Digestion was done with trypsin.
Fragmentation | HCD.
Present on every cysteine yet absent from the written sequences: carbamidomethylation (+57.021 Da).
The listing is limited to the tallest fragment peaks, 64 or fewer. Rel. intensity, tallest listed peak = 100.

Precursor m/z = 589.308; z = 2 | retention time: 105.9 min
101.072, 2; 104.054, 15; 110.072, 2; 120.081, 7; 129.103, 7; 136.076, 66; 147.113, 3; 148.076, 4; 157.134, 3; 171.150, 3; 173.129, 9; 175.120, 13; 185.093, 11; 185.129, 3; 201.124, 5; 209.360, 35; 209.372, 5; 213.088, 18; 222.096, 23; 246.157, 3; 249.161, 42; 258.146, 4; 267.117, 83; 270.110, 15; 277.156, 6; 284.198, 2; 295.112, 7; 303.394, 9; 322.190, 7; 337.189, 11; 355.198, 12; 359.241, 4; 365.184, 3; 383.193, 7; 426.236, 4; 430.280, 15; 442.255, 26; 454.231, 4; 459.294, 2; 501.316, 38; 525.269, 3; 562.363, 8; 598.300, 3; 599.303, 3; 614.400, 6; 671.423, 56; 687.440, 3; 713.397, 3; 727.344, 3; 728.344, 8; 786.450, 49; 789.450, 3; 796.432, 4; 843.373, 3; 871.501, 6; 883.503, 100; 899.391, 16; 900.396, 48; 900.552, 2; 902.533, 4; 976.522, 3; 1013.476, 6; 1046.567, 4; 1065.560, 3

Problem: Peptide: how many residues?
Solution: It has 11 residues.

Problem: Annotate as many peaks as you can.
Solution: y1 +R 175.120; y2 +A 246.157; y3 +L 359.241; y4 +A 430.280; y5 +A 501.316; y6 +L 614.400; y7 +G 671.423; y8 +D 786.450; y9 +P 883.503; y9++ 442.255; y10 +Y 1046.567; b2 +MY 295.112; a2 267.117; int LA-CO 157.134; int PD-CO 185.093; int LA 185.129; int PD 213.088; int PDG 270.110; int PDGL 383.193; int PDGLA 454.231; int PDGLAA 525.269; immonium M 104.054; immonium Y 136.076

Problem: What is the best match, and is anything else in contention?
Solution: MYPDGLAALAR
Confidence: 0.99

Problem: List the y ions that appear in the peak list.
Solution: y1, y2, y3, y4, y5, y6, y7, y8, y9 and y10.

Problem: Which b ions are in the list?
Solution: b2.